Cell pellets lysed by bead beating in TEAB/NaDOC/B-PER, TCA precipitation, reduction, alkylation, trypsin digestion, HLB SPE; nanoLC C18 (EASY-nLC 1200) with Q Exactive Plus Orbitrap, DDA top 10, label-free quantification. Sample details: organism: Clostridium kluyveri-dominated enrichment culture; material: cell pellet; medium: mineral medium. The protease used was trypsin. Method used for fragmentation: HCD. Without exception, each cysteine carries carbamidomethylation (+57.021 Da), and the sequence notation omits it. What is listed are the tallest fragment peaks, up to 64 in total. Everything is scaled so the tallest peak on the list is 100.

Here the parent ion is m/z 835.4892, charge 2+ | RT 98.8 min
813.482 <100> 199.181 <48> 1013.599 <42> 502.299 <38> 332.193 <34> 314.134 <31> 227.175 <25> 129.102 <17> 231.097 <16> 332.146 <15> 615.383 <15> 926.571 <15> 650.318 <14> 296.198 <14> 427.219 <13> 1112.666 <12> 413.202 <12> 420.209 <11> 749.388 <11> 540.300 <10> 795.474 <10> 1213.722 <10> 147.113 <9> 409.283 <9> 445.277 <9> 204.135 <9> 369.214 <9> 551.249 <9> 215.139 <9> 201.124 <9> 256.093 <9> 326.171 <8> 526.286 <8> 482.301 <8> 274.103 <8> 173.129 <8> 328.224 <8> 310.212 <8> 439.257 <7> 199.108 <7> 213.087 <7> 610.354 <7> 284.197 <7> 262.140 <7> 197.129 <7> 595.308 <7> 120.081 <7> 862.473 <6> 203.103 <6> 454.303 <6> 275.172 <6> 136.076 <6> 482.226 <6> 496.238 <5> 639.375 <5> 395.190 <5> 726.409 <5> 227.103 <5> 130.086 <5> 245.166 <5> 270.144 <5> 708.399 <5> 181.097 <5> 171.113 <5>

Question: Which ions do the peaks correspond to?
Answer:
147.113	y1 +K
204.135	y2 +G
275.172	y3 +A
332.193	y4 +G
445.277	y5 +I
502.299	y6 +G
615.383	y7 +I
813.482	y9 +PT
926.571	y10 +I
1013.599	y11 +S
1112.666	y12 +V
1213.722	y13 +T
227.175	b2 +II
328.224	b3 +T
129.102	y1-18
130.086	y1-17
795.474	y9-18
310.212	b3-18
439.257	b4-18
540.300	b5-18
639.375	b6-18
726.409	b7-18
199.181	a2
171.113	internal-IG
173.129	internal-TV-28
181.097	internal-PT-18
197.129	internal-IT-18
199.108	internal-PT
201.124	internal-TV
203.103	internal-TE-28
213.087	internal-TE-18
215.139	internal-IT
231.097	internal-TE
284.197	internal-IGI
314.134	internal-TET-18
332.146	internal-TET
369.214	internal-PTIG
482.301	internal-PTIGI

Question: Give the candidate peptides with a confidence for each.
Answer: IITETVSIPTIGIGAGK
Estimated probability: 99%

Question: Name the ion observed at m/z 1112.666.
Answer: The peak at m/z 1112.666 is the ion y12, which here means the last 12 residues (VSIPTIGIGAGK), charge 1+.

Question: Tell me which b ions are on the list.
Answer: b2 and b3.

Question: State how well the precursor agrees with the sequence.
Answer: By calculation the m/z is 835.4904, which means an error of -1.4 ppm.

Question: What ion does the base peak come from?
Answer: m/z 813.482 corresponds to y9, i.e. the last 9 residues (PTIGIGAGK), charge 1+.